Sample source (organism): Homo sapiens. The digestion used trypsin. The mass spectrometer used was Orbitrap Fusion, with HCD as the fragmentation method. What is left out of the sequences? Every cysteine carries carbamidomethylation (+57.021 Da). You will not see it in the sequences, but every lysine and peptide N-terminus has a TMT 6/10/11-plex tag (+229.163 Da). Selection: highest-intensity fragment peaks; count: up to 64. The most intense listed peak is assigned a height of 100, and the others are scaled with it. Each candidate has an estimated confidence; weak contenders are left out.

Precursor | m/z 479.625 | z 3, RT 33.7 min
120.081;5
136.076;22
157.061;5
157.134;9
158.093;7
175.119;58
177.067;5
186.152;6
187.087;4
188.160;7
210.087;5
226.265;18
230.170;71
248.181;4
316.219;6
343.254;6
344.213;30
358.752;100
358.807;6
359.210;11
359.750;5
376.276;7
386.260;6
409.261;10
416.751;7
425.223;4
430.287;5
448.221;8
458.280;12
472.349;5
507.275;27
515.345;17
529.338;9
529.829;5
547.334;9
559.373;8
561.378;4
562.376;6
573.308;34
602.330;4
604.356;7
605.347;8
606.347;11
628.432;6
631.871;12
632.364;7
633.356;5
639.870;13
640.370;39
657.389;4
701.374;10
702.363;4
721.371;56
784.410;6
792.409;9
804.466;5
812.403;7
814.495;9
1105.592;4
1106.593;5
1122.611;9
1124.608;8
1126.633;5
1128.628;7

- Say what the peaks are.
  y1 at 175.119; y4^2 at 358.752; y7^2 at 547.334; b1 at 344.213; b2 at 507.275; b3 at 606.347; b4 at 721.371; b5 at 792.409; y1-NH3 at 158.093; y2-NH3 at 515.345; y3-NH3 at 628.432; y5-NH3 at 814.495; a1 at 316.219; immonium Y at 136.076; intact tag at 230.170

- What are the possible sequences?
  1) NYVDALKR, 0.98

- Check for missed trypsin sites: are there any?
  Missed after K7; count 1.